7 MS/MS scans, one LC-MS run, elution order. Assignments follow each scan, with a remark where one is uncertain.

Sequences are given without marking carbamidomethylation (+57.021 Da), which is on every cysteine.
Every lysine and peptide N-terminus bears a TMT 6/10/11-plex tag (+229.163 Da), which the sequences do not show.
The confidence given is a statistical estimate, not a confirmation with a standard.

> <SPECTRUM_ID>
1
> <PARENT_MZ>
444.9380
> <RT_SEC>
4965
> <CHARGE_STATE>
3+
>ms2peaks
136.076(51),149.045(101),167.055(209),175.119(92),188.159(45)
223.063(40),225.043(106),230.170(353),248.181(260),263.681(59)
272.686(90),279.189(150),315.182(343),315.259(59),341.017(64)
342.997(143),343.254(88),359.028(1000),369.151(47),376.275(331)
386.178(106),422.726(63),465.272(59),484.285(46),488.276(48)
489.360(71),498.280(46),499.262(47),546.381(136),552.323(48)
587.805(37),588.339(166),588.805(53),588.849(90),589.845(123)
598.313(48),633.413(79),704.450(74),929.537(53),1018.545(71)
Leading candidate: GR[Methyl]GDASGLK [75%]; else GRGD[Methyl]ASGLK [10%]
The site of the modification is ambiguous.
Protein's organism: Homo sapiens
Ion assignments (first sequence): 230.170 is whole tag, 315.182 is b(4) 2+, 376.275 is y(1), 422.726 is b(7) 2+, 489.360 is y(2), 546.381 is y(3), 633.413 is y(4), 704.450 is y(5)

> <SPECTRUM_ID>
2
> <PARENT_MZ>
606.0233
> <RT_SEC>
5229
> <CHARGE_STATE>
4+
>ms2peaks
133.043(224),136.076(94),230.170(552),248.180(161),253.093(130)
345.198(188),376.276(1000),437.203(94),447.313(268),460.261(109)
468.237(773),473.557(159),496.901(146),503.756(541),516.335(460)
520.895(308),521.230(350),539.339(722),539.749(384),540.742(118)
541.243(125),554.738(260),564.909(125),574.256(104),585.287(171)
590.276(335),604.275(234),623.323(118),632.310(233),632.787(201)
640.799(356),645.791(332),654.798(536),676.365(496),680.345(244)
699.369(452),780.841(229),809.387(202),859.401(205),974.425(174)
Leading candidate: DATDRCCVTHDCCYK picked at isotope +2 [99%]
Protein's organism: Homo sapiens
Ion assignments: 133.043 is C(cam) immonium, 136.076 is Y immonium, 230.170 is whole tag, 253.093 is internal-HD, 345.198 is b(1), 376.276 is y(1), 520.895 is b(11) 3+, 521.230 is b(11) 3+ M+1, 539.339 is y(2), 554.738 is b(7) 2+, 604.275 is b(8) 2+, 632.310 is b(4), 645.791 is b(9)-H2O 2+, 654.798 is b(9) 2+, 699.369 is y(3), 780.841 is b(11) 2+, 859.401 is y(4), 974.425 is y(5)

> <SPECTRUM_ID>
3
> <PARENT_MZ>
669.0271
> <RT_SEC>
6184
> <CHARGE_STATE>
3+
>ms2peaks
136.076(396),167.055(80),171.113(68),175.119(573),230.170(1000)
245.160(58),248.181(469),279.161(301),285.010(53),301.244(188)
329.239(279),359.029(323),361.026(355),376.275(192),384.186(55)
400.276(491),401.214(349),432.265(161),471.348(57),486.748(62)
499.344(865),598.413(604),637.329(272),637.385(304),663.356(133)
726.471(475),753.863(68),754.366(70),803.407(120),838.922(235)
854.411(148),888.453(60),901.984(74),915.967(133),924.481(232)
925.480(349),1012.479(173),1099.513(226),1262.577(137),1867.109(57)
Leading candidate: VAVVQYSGTGQQ[Deamidated]RPER [65%]; else VAVVQYSGTGQ[Deamidated]QRPER [30%]
The site of the modification is ambiguous.
Protein's organism: Homo sapiens
Ion assignments (first sequence): 136.076 is Y immonium, 171.113 is internal-AV, 175.119 is y(1), 230.170 is whole tag, 279.161 is y(4) 2+, 301.244 is a(1), 329.239 is b(1), 384.186 is y(3)-NH3, 400.276 is b(2), 401.214 is y(3), 471.348 is a(3), 486.748 is y(8) 2+, 499.344 is b(3), 598.413 is b(4), 663.356 is p-NH3 3+, 726.471 is b(5), 753.863 is y(13) 2+, 754.366 is y(13) 2+ M+1, 803.407 is y(14) 2+, 838.922 is y(15) 2+, 854.411 is y(7)-NH3, 1012.479 is y(9)-NH3, 1099.513 is y(10)-NH3, 1262.577 is y(11)-NH3

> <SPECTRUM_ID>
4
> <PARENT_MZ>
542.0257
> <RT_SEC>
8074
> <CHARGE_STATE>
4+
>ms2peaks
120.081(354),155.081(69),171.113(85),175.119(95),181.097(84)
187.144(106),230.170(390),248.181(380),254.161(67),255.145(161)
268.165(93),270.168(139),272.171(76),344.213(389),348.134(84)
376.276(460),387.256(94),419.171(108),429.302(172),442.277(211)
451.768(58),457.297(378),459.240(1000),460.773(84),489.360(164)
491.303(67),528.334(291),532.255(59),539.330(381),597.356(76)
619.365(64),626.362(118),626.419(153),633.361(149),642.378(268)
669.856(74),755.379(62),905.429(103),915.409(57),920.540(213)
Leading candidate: GGDPRPTFSCSFSPGLPR picked at isotope +1 [90%]
Protein's organism: Homo sapiens
Ion assignments: 120.081 is F immonium, 175.119 is y(1), 230.170 is whole tag, 254.161 is y(2)-H2O, 255.145 is y(2)-NH3, 268.165 is internal-PGL, 270.168 is y(5) 2+, 272.171 is y(2), 344.213 is b(2), 442.277 is y(4), 459.240 is b(3), 539.330 is y(5), 626.362 is y(6)

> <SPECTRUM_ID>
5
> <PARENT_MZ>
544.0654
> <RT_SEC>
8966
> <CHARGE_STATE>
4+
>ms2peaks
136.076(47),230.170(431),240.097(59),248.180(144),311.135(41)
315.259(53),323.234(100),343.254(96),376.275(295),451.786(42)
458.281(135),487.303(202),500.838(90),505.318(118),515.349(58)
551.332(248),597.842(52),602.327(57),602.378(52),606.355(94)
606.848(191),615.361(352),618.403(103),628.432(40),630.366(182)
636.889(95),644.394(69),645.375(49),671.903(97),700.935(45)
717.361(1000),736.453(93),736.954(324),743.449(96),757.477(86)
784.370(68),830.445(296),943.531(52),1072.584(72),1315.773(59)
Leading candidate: LDSGDLLQQAQEIRK picked at isotope +1 [99%]
Protein's organism: Homo sapiens
Ion assignments: 230.170 is whole tag, 315.259 is a(1), 323.234 is y(3) 2+, 343.254 is b(1), 376.275 is y(1), 451.786 is y(5) 2+, 458.281 is b(2), 487.303 is y(6) 2+, 515.349 is y(2)-NH3, 551.332 is y(7) 2+, 606.355 is y(8)-H2O 2+, 606.848 is y(8)-NH3 2+, 615.361 is y(8) 2+, 628.432 is y(3)-NH3, 671.903 is y(9) 2+, 717.361 is b(5), 757.477 is y(4)-NH3, 830.445 is b(6), 943.531 is b(7)

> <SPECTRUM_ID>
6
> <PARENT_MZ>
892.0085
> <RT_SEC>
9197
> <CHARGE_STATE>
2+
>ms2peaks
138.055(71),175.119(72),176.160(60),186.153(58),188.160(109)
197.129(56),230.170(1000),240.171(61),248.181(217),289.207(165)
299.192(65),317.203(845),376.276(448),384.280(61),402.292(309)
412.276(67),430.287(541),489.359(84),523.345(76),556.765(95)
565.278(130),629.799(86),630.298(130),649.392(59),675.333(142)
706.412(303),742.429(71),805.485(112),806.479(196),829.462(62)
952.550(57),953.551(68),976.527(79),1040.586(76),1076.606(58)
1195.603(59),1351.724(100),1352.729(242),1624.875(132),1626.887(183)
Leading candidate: SLPTNSFVGCLK picked at isotope +2 [99%]
Protein's organism: Homo sapiens
Ion assignments: 230.170 is whole tag, 289.207 is a(1), 317.203 is b(1), 376.276 is y(1), 402.292 is a(2), 412.276 is b(2)-H2O, 430.287 is b(2), 489.359 is y(2), 649.392 is y(3), 706.412 is y(4), 742.429 is b(5), 805.485 is y(5), 829.462 is b(6), 952.550 is y(6), 953.551 is y(6) M+1, 976.527 is b(7), 1351.724 is y(10), 1352.729 is y(10) M+1

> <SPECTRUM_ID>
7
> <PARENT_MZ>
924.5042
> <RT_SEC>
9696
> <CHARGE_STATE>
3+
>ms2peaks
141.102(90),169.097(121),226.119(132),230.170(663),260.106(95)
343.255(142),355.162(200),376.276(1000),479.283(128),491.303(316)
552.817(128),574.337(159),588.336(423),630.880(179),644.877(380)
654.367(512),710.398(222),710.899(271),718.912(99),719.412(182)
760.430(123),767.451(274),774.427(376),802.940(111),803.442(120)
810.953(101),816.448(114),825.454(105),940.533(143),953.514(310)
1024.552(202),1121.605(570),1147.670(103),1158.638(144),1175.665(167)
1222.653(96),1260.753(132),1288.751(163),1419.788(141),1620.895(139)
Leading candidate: LVTREEFAIMQTPAGELYDK picked at isotope +2 [99%]
Protein's organism: Homo sapiens
Ion assignments: 141.102 is internal-PA-CO, 169.097 is internal-PA, 226.119 is internal-PAG, 230.170 is whole tag, 260.106 is internal-MQ, 343.255 is b(1), 355.162 is internal-PAGE, 376.276 is y(1), 479.283 is b(6) 2+, 491.303 is y(2), 552.817 is b(7) 2+, 588.336 is b(8) 2+, 644.877 is b(9) 2+, 654.367 is y(3), 710.398 is b(10) 2+, 710.899 is b(10) 2+ M+1, 767.451 is y(4), 774.427 is b(11) 2+, 940.533 is b(6)-NH3, 953.514 is y(6), 1024.552 is y(7), 1121.605 is y(8), 1147.670 is a(8), 1158.638 is b(8)-NH3, 1175.665 is b(8), 1222.653 is y(9), 1260.753 is a(9), 1288.751 is b(9), 1419.788 is b(10)

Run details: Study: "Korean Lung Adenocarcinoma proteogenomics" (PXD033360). The sample derives from Homo sapiens. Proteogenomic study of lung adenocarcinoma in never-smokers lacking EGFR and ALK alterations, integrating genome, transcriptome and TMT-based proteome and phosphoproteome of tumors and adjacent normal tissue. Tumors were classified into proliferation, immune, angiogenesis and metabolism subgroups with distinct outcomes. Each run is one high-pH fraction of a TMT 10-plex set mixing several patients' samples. Sample conditions: material: lung tissue; clinical group: never-smoker lung adenocarcinoma without EGFR or ALK alteration; extract: tryptic peptides, high-pH reversed-phase fraction, global proteome; fraction: 20. Cleavage enzyme: trypsin. Spectra from Q Exactive, fragmentation method HCD.